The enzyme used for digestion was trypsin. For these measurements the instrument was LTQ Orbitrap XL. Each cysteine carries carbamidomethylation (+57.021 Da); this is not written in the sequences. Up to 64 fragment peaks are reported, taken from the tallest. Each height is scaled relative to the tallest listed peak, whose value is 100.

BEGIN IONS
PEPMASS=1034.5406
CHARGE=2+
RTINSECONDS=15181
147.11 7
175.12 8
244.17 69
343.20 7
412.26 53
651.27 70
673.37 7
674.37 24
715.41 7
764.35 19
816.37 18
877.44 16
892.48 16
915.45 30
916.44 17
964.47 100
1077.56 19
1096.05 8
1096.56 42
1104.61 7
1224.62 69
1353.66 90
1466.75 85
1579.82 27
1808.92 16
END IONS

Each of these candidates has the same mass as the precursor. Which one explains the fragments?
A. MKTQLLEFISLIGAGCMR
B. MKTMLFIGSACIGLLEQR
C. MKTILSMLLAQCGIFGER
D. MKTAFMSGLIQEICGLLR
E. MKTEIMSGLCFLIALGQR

Option A: MKTQLLEFISLIGAGCMR.

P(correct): 99%
Fragment ions: 175.12 -> y1, 651.27 -> y6, 764.35 -> y7, 877.44 -> y8, 964.47 -> y9, 1077.56 -> y10, 1224.62 -> y11, 1353.66 -> y12, 1466.75 -> y13, 1579.82 -> y14, 1808.92 -> y16, 715.41 -> b6, 1104.61 -> b9, 343.20 -> int. TQL